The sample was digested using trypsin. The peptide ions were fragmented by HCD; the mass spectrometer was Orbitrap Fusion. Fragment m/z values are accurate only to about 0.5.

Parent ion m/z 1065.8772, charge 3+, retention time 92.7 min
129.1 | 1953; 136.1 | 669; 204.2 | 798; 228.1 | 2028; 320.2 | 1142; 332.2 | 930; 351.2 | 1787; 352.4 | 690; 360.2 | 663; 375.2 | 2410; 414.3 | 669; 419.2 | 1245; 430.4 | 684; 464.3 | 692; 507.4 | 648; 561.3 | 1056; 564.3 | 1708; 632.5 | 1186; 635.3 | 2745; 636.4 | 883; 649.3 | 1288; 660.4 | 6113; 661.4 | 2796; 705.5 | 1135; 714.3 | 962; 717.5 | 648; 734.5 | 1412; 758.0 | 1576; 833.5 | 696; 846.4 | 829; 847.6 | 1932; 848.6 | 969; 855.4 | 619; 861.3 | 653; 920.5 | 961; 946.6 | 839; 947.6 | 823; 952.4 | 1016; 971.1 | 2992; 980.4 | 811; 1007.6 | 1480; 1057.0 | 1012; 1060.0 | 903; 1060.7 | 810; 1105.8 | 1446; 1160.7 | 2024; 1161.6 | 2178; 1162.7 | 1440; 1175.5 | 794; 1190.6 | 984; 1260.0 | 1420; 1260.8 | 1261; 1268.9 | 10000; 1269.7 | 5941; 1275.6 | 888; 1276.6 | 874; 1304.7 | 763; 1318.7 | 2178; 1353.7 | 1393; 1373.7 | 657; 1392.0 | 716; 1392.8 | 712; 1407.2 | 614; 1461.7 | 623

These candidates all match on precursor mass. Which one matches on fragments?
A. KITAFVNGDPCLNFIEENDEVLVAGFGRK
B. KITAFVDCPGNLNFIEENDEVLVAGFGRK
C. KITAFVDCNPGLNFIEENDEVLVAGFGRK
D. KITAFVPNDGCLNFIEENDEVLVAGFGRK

D = KITAFVPNDGCLNFIEENDEVLVAGFGRK. Matched fragment ions of the b and y series: 19 for A, 19 for B, 19 for C and 22 for D.

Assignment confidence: 99%
Peaks accounted for: 129.1 y_1-H2O | 360.2 y_3 | 414.3 b_4 | 507.4 y_4 | 561.3 b_5 | 564.3 y_5 | 632.5 a_6 | 635.3 y_6 | 636.4 y_6 M+1 | 660.4 b_6 | 661.4 b_6 M+1 | 734.5 y_7 | 846.4 y_23(3+) | 847.6 y_8 | 848.6 y_8 M+1 | 946.6 y_9 or b_17(2+) | 1060.0 precursor-H2O(3+) | 1105.8 y_20(2+) | 1175.5 b_21(2+) | 1190.6 y_11 | 1268.9 y_23(2+) | 1304.7 y_12 | 1373.7 b_13 | 1392.0 y_25(2+)